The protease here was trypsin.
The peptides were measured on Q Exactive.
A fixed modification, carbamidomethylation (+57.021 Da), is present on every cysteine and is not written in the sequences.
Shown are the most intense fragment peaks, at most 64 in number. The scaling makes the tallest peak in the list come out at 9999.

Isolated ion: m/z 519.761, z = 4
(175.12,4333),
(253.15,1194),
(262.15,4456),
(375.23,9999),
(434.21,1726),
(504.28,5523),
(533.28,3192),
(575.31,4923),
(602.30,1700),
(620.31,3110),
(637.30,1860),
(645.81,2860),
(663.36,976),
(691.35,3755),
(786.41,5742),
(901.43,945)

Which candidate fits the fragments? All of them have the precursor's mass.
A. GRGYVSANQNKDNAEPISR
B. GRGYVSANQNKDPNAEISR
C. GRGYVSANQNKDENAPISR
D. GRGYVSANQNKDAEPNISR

Candidate B. The counts of b and y ions that match are 10 for A, 12 for B, 10 for C and 10 for D.

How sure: 99%
Assignments:
175.12 → y1
262.15 → y2
375.23 → y3
504.28 → y4
575.31 → y5
786.41 → y7
901.43 → y8
434.21 → b4
533.28 → b5
620.31 → b6
691.35 → b7
645.81 → b12(2+)
602.30 → b6-H2O
637.30 → b12-NH3(2+)
663.36 → a7